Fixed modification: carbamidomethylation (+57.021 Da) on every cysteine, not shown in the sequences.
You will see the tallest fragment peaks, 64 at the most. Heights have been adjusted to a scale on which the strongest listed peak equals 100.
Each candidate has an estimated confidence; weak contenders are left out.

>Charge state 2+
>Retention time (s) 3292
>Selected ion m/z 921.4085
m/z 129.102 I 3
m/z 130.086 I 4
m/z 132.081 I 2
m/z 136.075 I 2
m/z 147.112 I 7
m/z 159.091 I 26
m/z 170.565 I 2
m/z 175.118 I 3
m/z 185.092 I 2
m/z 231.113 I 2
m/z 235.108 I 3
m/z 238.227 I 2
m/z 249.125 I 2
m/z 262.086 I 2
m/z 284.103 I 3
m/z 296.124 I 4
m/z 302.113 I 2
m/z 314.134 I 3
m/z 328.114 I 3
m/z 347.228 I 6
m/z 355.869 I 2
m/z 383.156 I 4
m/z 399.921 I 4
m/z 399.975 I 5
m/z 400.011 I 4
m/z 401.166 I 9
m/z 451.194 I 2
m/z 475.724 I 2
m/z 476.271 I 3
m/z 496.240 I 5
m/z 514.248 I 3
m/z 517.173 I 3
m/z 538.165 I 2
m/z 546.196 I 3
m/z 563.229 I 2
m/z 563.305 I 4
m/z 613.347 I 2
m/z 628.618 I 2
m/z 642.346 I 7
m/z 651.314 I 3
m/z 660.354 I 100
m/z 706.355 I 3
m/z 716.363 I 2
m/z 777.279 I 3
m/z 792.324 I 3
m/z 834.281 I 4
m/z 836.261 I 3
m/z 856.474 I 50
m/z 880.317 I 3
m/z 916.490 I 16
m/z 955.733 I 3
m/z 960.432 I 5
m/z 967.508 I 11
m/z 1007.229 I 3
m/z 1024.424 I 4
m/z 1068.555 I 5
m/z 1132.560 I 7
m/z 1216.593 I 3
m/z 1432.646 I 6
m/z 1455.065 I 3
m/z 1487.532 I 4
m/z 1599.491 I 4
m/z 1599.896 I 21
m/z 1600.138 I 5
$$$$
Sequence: FDWNM[Oxidation]M[Oxidation]EPVPSESIK
Conf.: 99%
Monoisotopic mass: 1840.8012 Da | Error: +0.7 ppm | Explained intensity: 63% | From protein: UTP--glucose-1-phosphate uridylyltransferase (A0A3Q0KM39) | Protein's organism: Schistosoma mansoni | Precursor neutral mass: 1840.802 Da | Stretches of unproven order: F1-N4, M6-E7, P8-V9, S13-I14
Ions assigned:
  147.112 y1
  347.228 y3
  476.271 y4
  563.305 y5
  660.354 y6
  856.474 y8
  1132.560 y10
  563.229 b4
  129.102 y1-H2O
  130.086 y1-NH3
  642.346 y6-H2O
  967.508 y9-H2O
  1068.555 y10-CH4SO
  546.196 b4-NH3
  235.108 a2
  185.092 internal PS
  262.086 internal NM[Oxidation]
  296.124 internal PSE-H2O
  302.113 internal DW
  314.134 internal PSE
  401.166 internal PSES
  514.248 internal PSESI
  538.165 internal NM[Oxidation]M[Oxidation]E
  159.091 Imm-W
Probably mixed in: QCECSGNIAVNVPGSCDPITGQCLK, charge 3, m/z 922.08; its peaks: y6 706.355, b7 836.261, y8 916.490, y13 1432.646

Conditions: The sample under study is from Schistosoma mansoni. Conditions of this sample: material: esophageal fragment of adult worm; time: adult, 45 days after mouse infection. The sample was digested using trypsin. Acquired on Q Exactive HF.